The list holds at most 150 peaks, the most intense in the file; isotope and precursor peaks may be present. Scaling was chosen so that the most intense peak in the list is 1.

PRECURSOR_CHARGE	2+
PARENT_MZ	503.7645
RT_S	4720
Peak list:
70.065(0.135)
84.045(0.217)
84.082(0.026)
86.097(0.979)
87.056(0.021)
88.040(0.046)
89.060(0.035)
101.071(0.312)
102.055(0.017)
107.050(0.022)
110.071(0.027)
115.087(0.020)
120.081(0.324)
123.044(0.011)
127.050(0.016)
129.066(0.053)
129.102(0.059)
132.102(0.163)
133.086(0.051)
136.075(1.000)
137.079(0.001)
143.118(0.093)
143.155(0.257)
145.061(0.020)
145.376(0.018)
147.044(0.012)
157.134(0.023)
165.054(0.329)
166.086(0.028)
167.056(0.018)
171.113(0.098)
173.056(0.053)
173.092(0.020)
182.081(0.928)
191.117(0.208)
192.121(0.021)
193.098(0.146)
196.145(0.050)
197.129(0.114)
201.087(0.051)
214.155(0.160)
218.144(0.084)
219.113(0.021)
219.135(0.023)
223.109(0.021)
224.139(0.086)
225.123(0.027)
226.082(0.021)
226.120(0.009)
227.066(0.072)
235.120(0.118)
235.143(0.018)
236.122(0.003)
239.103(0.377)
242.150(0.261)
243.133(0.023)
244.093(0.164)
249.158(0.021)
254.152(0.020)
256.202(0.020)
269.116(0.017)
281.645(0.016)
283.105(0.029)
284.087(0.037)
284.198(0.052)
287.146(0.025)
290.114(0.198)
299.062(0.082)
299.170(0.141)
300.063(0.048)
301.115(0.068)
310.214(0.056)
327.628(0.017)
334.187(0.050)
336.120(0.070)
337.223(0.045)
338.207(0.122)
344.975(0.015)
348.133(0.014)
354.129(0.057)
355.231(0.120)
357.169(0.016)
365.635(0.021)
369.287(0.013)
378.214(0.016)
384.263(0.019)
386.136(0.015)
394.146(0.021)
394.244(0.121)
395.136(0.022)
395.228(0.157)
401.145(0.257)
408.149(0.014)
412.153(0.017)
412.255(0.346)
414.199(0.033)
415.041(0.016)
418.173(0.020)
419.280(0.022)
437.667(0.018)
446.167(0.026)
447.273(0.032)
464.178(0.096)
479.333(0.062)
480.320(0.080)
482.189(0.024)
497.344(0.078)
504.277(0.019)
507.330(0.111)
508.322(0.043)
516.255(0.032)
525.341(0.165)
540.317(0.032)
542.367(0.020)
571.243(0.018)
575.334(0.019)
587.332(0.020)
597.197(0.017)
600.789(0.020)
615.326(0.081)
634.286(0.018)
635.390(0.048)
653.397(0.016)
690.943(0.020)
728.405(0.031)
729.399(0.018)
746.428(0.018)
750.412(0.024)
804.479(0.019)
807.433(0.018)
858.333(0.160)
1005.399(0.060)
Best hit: QLIGIQDGY
Probability correct: 0.99
Other candidates: none
Modifications: none; Formula: C45H71N11O15; Mass error: +1.3 ppm; Neutral mass: 1005.514 Da; Stretches of unproven order: Q1-L2
Fragment matches: 84.05 is imm. Q-NH3 | 86.10 is imm. L/I | 88.04 is imm. D | 101.07 is a1 | 136.08 is imm. Y | 137.08 is imm. Y isotope | 143.12 is internal-IG-CO | 145.06 is internal-DG-CO | 171.11 is internal-IG | 173.06 is internal-DG | 182.08 is y1 | 214.16 is a2 | 224.14 is b2-H2O | 225.12 is b2-NH3 | 239.10 is y2 | 242.15 is b2 | 244.09 is internal-QD | 284.20 is internal-LIG | 299.17 is internal-GIQ | 301.12 is internal-QDG | 336.12 is y3-H2O | 337.22 is b3-H2O | 338.21 is b3-NH3 | 354.13 is y3 | 355.23 is b3 | 384.26 is a4 | 394.24 is b4-H2O | 395.23 is b4-NH3 | 412.26 is b4 | 414.20 is internal-GIQD | 464.18 is y4-H2O | 482.19 is y4 | 497.34 is a5 | 507.33 is b5-H2O | 525.34 is b5 | 634.29 is y6-H2O | 635.39 is b6-H2O | 653.40 is b6 | 750.41 is b7-H2O | 807.43 is b8-H2O

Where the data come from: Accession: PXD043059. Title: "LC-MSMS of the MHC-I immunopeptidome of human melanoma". Sampled organism(s): Homo sapiens. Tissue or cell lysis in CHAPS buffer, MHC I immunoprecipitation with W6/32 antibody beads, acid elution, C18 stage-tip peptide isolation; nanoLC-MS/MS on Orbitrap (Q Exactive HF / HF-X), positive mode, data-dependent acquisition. The sample: extract: MHC class I immunoprecipitated peptides. The spectra come from peptides that were not subjected to protease digestion.